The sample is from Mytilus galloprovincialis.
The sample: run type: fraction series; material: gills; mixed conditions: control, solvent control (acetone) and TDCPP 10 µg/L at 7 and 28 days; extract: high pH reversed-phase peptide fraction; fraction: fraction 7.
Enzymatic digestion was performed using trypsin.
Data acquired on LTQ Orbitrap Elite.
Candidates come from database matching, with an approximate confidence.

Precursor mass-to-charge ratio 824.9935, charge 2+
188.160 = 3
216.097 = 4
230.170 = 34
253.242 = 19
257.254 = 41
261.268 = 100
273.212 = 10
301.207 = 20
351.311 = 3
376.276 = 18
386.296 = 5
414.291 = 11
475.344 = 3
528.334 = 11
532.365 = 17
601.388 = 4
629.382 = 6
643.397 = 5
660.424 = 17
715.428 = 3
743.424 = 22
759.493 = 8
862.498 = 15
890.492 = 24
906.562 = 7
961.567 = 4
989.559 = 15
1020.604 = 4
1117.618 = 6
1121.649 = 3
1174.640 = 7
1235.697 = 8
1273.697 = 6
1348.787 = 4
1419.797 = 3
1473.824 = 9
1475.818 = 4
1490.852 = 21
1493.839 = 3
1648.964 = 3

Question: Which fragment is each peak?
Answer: y(1) +K(+229.16) 376.276, y(2) +V 475.344, y(3) +G 532.365, y(4) +Q 660.424, y(5) +V 759.493, y(6) +F 906.562, y(7) +N 1020.604, y(8) +T 1121.649, y(9) +N 1235.697, y(10) +L 1348.787, b(1) +(+229.16)-A 301.207, b(2) +L 414.291, b(3) +N 528.334, b(4) +T 629.382, b(5) +N 743.424, b(6) +F 890.492, b(7) +V 989.559, b(8) +Q 1117.618, b(9) +G 1174.640, y(4)-NH3 643.397, a(1) 273.212, a(2) 386.296, a(4) 601.388, a(5) 715.428, a(6) 862.498, a(7) 961.567, internal-NT 216.097, tag ion 230.170

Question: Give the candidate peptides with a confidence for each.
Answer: (+229.16)-ALNTNFVQGVK(+229.16)
Match probability: 99%